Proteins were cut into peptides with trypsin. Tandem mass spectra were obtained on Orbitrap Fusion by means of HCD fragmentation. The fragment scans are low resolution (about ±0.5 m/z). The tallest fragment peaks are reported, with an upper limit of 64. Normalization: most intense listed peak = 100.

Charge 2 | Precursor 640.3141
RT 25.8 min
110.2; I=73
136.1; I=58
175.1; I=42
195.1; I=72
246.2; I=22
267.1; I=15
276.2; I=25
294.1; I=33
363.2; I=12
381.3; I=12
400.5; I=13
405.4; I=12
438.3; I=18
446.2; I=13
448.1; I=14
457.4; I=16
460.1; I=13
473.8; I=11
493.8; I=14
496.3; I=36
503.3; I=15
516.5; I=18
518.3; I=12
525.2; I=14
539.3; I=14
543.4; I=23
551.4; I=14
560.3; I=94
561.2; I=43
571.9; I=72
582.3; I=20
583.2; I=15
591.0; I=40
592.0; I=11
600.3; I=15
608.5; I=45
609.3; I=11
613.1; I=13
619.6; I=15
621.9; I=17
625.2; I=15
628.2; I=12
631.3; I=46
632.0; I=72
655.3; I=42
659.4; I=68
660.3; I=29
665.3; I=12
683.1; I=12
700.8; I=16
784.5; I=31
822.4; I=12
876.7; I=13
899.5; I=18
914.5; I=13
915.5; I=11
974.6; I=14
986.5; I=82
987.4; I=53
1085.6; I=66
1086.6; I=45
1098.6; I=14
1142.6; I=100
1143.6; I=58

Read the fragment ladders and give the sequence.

The precursor is at m/z 640.3141, its charge is 2+, and its neutral mass is 1278.614 Da.

From a start of water plus a proton (19.018), the y ions read from the C-terminal end:
y1 175.1: +156.1 = R
y3 405.4: +230.3 = tentatively D + D, or E + T, or M + V, order unknown
y4 518.3: +112.9 = L/I
y5 655.3: +137.0 = H
y6 784.5: +129.2 = E
y7 899.5: +115.0 = D
y8 986.5: +87.0 = S
y9 1085.6: +99.1 = V
y10 1142.6: +57.0 = G
What remains between the final y ion and the whole peptide (MH+)? 137.0 = H

b ladder (N-terminus first), start = proton (1.007):
b2 195.1: +194.1 = tentatively G + H, or P + P, order unknown
b3 294.1: +99.0 = V
b4 381.3: +87.2 = S
b5 496.3: +115.0 = D
b6 625.2: +128.9 = E
b 974.6: +349.4 = tentatively W + Y, order unknown
Difference between MH+ less water and the last b ion: 287.0 = tentatively M + R, or T + W, order unknown

From b 974.6, y 405.4 and the neutral mass: 99.4 = V
From b 974.6, y 175.1 and the neutral mass: 130.9 = M

The assignment is HGVSDEHIVMR, and calculation gives its mass as 1278.614 Da. The masses do not tell L from I, so that choice is not read from the ladders.

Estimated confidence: 0.99
Ion assignments: y1 at 175.1 | b2 at 195.1 | b3-H2O at 276.2 | b3 at 294.1 | b4-H2O at 363.2 | b4 at 381.3 | y3 at 405.4 | b8^2+ at 438.3 | y8^2+ at 493.8 | b5 at 496.3 | y4 at 518.3 | y9^2+ at 543.4 | y10^2+ at 571.9 | b6 at 625.2 | prec-H2O^2+ at 631.3 | y5 at 655.3 | y6 at 784.5 | y7 at 899.5 | b9 at 974.6 | y8 at 986.5 | y8 isotope at 987.4 | y9 at 1085.6 | y9 isotope at 1086.6 | y10 at 1142.6 | y10 isotope at 1143.6